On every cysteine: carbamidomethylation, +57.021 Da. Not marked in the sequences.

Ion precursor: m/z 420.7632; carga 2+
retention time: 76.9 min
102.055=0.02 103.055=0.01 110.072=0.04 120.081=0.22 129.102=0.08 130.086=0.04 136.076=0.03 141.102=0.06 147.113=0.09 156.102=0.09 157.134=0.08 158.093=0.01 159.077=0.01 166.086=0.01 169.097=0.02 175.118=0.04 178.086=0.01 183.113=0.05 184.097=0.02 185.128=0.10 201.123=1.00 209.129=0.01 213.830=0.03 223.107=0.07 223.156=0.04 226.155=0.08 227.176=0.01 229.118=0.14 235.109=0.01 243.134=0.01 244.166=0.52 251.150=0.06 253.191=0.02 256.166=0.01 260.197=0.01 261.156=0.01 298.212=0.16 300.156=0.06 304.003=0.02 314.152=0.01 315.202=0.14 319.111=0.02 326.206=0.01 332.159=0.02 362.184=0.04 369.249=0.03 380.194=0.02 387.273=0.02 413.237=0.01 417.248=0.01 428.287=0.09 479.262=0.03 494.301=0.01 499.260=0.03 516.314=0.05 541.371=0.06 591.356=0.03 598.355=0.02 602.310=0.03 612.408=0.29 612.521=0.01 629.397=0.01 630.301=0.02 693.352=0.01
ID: DIAILAPK, probability 99%
Modifications: none
Theoretical neutral mass: 839.5117 Da
Matched intensity: 70%
Bond coverage: 6 of 7
Fragment assignments: 129.102 is y1-H2O, 130.086 is y1-NH3, 141.102 is AP-CO internal, 147.113 is y1, 157.134 is IA-CO internal, 169.097 is AP internal, 185.128 is IA internal, 201.123 is a2, 226.155 is y2-H2O, 227.176 is IL internal, 229.118 is b2, 244.166 is y2, 298.212 is IAI internal, 300.156 is b3, 315.202 is y3, 369.249 is AILA internal, 413.237 is b4, 428.287 is y4, 541.371 is y5, 612.408 is y6

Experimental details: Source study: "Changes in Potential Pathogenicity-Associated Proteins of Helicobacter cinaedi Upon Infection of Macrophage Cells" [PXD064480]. The material is from Helicobacter cinaedi CCUG 18818 = ATCC BAA-847. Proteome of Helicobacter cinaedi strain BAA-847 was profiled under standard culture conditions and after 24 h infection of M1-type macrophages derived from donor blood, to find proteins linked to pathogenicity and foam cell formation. Sample conditions: strain: ATCC BAA-847. The sample was digested using trypsin. Note that the instrument was Q Exactive HF.